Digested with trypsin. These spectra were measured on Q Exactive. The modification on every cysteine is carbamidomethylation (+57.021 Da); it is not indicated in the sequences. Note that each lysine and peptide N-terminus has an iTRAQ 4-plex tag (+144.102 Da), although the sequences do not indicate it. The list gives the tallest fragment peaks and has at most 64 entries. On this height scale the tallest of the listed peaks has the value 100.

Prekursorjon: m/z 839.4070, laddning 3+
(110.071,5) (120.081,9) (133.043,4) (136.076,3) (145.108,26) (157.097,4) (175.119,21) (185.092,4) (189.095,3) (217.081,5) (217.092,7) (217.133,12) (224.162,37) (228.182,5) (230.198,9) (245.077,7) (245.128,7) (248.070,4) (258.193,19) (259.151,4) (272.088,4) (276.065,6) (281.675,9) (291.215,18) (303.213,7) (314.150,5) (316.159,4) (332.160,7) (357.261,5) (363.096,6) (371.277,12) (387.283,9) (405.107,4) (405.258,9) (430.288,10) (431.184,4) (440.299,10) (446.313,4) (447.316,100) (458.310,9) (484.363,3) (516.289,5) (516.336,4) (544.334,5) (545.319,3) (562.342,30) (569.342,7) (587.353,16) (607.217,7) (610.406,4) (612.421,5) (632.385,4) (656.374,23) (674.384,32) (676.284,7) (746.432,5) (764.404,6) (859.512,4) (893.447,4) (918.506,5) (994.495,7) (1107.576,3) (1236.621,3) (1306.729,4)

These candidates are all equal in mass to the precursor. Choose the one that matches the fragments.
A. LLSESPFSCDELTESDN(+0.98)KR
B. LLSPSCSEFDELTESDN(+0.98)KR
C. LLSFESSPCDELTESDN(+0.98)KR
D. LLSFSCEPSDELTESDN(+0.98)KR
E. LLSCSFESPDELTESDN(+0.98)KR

A, LLSESPFSCDELTESDN(+0.98)KR. A count of matched b and y ions gives 16 for A, 13 for B, 13 for C, 13 for D and 13 for E.

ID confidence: almost certain, 99%
What each peak is:
| m/z | ion |
|---|---|
| 447.316 | y2 |
| 224.162 | y2++ |
| 674.384 | b5 |
| 562.342 | y3 |
| 145.108 | cleaved tag |
| 656.374 | b5-H2O |
| 175.119 | y1 |
| 258.193 | b1 |
| 587.353 | b4 |
| 371.277 | b2 |
| 217.133 | internal PF-CO |
| 430.288 | y2-NH3 |
| 440.299 | b3-H2O |
| 281.675 | y3++ |
| 230.198 | a1 |
| 458.310 | b3 |
| 120.081 | Imm-F |
| 569.342 | b4-H2O |
| 245.128 | internal PF |
| 332.160 | internal SPF |
| 994.495 | y7 |
| 245.077 | internal DE |
| 607.217 | internal PFSCD |
| 363.096 | internal SCD |
| 276.065 | internal CD |
| 764.404 | y5 |
| 314.150 | internal SPF-H2O |
| 217.081 | internal SE |
| 918.506 | b7 |
| 544.334 | y3-H2O |
| 405.107 | internal CDE |
| 893.447 | y6 |
| 133.043 | Imm-C(cam) |
| 185.092 | internal SP |
| 157.097 | internal SP-CO |
| 248.070 | internal SC |
| 1107.576 | y8 |
| 1236.621 | y9 |
| 545.319 | y3-NH3 |